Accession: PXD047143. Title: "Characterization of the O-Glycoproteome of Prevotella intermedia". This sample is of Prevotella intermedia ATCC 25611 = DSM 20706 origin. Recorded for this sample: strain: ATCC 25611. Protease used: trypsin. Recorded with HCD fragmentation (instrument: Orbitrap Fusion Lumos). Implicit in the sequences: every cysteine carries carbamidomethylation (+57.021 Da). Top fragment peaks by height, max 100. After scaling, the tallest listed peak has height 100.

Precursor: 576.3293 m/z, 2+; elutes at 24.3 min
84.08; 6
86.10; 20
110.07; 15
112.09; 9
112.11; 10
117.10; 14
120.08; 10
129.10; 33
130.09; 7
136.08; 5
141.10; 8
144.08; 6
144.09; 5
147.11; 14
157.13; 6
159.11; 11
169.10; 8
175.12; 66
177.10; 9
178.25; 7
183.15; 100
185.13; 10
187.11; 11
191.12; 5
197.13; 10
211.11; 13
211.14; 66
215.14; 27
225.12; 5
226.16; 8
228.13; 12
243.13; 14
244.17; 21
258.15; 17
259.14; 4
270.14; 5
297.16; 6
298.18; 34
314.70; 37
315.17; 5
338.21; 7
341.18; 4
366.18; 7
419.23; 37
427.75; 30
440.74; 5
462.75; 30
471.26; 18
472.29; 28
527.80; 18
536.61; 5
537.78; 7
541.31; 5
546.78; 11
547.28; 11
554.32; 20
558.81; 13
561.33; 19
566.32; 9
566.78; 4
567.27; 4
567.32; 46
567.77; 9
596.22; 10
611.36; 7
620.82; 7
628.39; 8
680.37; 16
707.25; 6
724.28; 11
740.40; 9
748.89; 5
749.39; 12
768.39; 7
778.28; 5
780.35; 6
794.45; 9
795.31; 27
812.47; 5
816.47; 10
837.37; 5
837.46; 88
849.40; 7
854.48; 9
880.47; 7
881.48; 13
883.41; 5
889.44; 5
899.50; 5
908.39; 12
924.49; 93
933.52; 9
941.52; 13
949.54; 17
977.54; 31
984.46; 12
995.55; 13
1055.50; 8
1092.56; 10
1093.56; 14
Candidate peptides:
1. [Delta:H(2)C(2)]-ALSPERPVTR [0.80]
2. something unlisted [0.20]
Assignments:
* 175.12 = y1
* 472.29 = y4
* 628.39 = y5
* 314.70 = y5(2+)
* 854.48 = y7
* 427.75 = y7(2+)
* 941.52 = y8
* 471.26 = y8(2+)
* 527.80 = y9(2+)
* 211.14 = b2
* 298.18 = b3
* 680.37 = b6
* 977.54 = b9
* 259.14 = y2-NH3
* 611.36 = y5-NH3
* 740.40 = y6-NH3
* 837.46 = y7-NH3
* 419.23 = y7-NH3(2+)
* 924.49 = y8-NH3
* 462.75 = y8-NH3(2+)
* 183.15 = a2
* 949.54 = a9
* 567.32 = prec-H2O(2+)
* 197.13 = internal PV
* 86.10 = Imm-L/I
* 112.09 = Imm-R-NH3